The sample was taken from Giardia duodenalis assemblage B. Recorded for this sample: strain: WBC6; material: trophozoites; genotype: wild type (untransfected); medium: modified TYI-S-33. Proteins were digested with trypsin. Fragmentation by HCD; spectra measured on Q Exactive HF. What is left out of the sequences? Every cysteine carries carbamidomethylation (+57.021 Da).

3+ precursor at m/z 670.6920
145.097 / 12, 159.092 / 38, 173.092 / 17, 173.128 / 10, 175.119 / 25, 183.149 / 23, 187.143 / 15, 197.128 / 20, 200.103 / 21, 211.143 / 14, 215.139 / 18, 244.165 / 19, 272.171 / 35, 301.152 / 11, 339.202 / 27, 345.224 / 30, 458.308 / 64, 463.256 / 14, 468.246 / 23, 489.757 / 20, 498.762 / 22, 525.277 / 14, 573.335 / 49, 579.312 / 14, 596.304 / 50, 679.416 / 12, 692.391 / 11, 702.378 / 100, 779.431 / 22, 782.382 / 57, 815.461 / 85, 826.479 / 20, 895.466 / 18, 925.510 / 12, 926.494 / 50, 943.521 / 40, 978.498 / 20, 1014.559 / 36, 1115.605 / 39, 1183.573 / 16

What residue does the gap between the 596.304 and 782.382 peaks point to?
The gap amounts to 186.078; the matching residue is tryptophan (W) at residue mass 186.079.

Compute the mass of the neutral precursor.
2009.054 Da, found by subtracting 1.00728 from the m/z and multiplying the difference by 3.

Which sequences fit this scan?
  PLQEQWLTAQLEDLGLR | secure

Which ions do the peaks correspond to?
175.119 [y1] | 345.224 [y3] | 458.308 [y4] | 573.335 [y5] | 702.378 [y6] | 815.461 [y7] | 943.521 [y8] | 1014.559 [y9] | 1115.605 [y10] | 211.143 [b2] | 339.202 [b3] | 468.246 [b4] | 596.304 [b5] | 782.382 [b6] | 895.466 [b7] | 925.510 [y8-H2O] | 926.494 [y8-NH3] | 463.256 [y8-H2O 2+] | 978.498 [b8-H2O] | 183.149 [a2] | 145.097 [internal TA-CO] | 173.092 [internal TA] | 187.143 [internal LT-CO] | 197.128 [internal LT-H2O] | 200.103 [internal AQ] | 215.139 [internal LT] | 301.152 [internal TAQ] | 159.092 [W immonium]

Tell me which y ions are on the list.
y1, y3, y4, y5, y6, y7, y8, y9 and y10.

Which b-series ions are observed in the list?
b2, b3, b4, b5, b6 and b7.